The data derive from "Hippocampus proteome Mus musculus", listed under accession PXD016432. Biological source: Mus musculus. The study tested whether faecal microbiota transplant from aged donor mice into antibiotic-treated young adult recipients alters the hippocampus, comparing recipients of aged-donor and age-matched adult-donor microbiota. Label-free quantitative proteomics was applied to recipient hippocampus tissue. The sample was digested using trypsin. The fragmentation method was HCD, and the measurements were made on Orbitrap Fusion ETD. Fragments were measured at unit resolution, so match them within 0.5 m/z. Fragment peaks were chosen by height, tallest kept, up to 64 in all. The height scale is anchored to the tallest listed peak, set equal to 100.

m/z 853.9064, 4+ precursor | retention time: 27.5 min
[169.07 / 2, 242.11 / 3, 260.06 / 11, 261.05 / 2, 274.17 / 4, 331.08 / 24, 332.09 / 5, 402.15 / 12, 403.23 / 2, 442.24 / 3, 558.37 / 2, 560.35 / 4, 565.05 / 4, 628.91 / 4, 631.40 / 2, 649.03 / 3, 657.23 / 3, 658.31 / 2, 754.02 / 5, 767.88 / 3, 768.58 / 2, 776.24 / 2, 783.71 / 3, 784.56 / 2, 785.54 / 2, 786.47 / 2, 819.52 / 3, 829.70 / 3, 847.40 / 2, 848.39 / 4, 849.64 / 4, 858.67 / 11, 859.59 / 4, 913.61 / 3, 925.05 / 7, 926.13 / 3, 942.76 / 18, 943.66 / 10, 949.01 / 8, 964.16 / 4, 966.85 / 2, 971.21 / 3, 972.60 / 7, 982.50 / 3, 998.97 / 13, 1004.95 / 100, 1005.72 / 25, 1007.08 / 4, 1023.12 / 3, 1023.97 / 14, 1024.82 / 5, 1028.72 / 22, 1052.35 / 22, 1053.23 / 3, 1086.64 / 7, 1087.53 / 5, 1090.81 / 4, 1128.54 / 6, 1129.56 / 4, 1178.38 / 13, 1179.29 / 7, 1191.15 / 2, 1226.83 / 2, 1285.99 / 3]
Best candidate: (cam)-SDAAPAASDSKPSSAEPAPSSKETPAASEAPSSAAK
ID confidence: very weak
Neutral mass: 3411.596 Da
Identified fragments: 1004.95 (y32+++); 331.08 (b3); 942.76 (y20++ or y30-H2O+++); 1178.38 (y25++); 402.15 (b4); 858.67 (y18++); 260.06 (b2); 1007.08 (y21++); 560.35 (y6); 242.11 (b2-H2O); 631.40 (y7); 847.40 (y9); 403.23 (b4 isotope)